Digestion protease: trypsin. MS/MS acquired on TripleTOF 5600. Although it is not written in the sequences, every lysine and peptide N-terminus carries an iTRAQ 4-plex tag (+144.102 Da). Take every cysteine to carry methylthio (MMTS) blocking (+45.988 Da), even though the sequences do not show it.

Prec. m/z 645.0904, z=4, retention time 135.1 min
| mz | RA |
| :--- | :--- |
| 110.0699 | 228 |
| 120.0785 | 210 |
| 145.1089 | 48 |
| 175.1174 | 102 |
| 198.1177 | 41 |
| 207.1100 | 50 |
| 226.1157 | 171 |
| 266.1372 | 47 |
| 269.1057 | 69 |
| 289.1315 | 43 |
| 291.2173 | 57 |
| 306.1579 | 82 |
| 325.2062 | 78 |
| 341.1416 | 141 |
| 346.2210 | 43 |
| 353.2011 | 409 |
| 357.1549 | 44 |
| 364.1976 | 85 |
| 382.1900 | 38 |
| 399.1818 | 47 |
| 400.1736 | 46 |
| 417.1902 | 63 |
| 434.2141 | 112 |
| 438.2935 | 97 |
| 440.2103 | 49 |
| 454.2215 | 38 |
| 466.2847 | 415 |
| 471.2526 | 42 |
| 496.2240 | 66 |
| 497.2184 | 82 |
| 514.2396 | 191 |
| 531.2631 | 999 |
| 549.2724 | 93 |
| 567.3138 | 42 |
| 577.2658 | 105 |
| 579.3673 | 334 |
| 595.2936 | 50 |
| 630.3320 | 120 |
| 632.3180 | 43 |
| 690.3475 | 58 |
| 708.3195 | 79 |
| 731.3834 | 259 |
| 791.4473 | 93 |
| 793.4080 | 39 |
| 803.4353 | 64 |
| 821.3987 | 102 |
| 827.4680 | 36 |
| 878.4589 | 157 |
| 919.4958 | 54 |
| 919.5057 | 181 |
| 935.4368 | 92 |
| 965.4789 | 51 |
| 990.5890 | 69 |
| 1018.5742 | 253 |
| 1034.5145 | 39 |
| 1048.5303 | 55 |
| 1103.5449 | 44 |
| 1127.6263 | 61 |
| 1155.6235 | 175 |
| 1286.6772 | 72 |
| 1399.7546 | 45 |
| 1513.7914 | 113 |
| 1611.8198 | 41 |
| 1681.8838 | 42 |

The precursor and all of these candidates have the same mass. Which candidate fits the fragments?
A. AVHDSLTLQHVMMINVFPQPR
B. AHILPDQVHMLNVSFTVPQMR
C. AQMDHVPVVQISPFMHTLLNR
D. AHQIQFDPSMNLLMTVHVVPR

B
b and y ions with a match: 1 for A, 19 for B, 1 for C and 2 for D.

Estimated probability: 99%
Peak assignments: 531.26: y4; 466.28: b3; 353.20: b2; 579.37: b4; 731.38: y6; 1018.57: b8; 110.07: immonium H; 120.08: immonium F; 514.24: y4-NH3; 919.51: b7; 1155.62: b9; 226.12: internal PQ; 878.46: y7; 341.14: internal PDQ; 630.33: y5; 1513.79: b12; 434.21: y3; 577.27: internal PDQVH; 175.12: y1; 821.40: y14-NH3²⁺; 438.29: a3; 791.45: b6; 306.16: y2; 325.21: a2; 1286.68: b10; 269.11: internal HM; 417.19: y3-NH3; 965.48: y8; 440.21: internal PDQV; 145.11: whole tag; 266.14: y4²⁺; 1399.75: b11; 357.15: internal PQM; 289.13: y2-NH3; 1681.88: b14-H2O; 382.19: internal HML